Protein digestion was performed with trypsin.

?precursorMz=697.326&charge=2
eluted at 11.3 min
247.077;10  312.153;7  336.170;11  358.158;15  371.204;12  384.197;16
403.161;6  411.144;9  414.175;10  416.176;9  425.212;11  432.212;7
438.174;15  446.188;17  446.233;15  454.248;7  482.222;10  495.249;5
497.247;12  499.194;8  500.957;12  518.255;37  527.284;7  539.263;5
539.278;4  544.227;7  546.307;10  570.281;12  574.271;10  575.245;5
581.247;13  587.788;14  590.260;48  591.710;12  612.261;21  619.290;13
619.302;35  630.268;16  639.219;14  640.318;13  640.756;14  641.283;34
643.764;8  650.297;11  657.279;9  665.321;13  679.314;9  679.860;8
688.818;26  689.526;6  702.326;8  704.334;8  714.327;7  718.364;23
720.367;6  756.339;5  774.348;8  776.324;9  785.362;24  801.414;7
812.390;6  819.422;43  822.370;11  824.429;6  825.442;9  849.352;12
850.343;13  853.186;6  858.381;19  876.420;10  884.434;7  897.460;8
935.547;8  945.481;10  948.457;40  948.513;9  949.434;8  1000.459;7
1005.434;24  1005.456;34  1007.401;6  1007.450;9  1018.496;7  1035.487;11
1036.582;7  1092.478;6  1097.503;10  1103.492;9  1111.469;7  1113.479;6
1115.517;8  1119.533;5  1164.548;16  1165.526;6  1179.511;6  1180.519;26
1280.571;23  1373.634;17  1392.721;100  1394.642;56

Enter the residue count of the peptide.
A total of 12 residues.

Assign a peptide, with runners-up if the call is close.
ITSSGVM[+15.9949]YNSYR
Conf.: firm, 99%

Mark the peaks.
425.212 y3; 539.263 y4; 702.326 y5; 849.352 y6; 1005.456 y8; 1092.478 y9; 1179.511 y10; 590.260 y10++; 1280.571 y11; 446.233 b5; 785.362 y6-CH4SO; 416.176 y6-H2O++; 884.434 y7-CH4SO; 1115.517 y10-CH4SO; 581.247 y10-H2O++; 527.284 b6-H2O; 688.818 p-NH3++

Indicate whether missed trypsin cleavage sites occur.
No, none.